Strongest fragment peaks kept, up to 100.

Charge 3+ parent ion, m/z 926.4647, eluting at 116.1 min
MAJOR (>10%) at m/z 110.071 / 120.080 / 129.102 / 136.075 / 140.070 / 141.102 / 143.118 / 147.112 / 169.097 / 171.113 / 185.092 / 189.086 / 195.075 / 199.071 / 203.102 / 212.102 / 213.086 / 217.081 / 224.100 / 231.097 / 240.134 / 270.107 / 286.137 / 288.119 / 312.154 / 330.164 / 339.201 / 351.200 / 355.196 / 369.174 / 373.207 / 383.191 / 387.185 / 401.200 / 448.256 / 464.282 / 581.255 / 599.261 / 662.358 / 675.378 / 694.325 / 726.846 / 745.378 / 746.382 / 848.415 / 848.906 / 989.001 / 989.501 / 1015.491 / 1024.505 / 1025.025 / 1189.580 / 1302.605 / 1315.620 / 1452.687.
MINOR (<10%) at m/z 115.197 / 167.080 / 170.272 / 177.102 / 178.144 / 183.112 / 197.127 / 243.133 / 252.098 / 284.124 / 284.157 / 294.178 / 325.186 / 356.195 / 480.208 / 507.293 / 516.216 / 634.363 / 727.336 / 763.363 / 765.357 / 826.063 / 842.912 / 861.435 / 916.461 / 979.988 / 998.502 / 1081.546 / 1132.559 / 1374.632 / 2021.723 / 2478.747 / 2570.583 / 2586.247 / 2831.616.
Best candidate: ETGIDTLAPALGSVHGPYHGEPNLGFK
Confidence: near certain
Chemical formula: C125H189N33O39; Share of listed intensity explained: 52%; Bond coverage: 15 of 26; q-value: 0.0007
Marked peaks: {"immonium H": 110.071, "immonium F": 120.080, "y1-H2O": 129.102, "immonium Y": 136.075, "y1": 147.112, "a2": 203.102, "b2-H2O": 213.086, "b2": 231.097, "internal-APA": 240.134, "b3-H2O": 270.107, "internal-GEP": 284.124, "internal-GID": 286.137, "b3": 288.119, "y2": 294.178, "internal-IDT-H2O": 312.154, "internal-PNL": 325.186, "internal-IDT": 330.164, "internal-PALG": 339.201, "y3": 351.200, "a4": 373.207, "b4-H2O": 383.191, "internal-TGID": 387.185, "b4": 401.200, "y4": 464.282, "b6-H2O": 599.261, "y6": 675.378, "y13²⁺": 726.846, "y16²⁺": 848.415, "y8": 861.435, "y19-H2O²⁺": 979.988, "y19²⁺": 989.001, "y19²⁺ isotope": 989.501, "y9": 998.502, "y20-H2O²⁺": 1015.491, "y20²⁺": 1024.505, "y12": 1315.620, "y13": 1452.687}

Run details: The digest was prepared with trypsin. How were the spectra acquired? On Q Exactive, using HCD.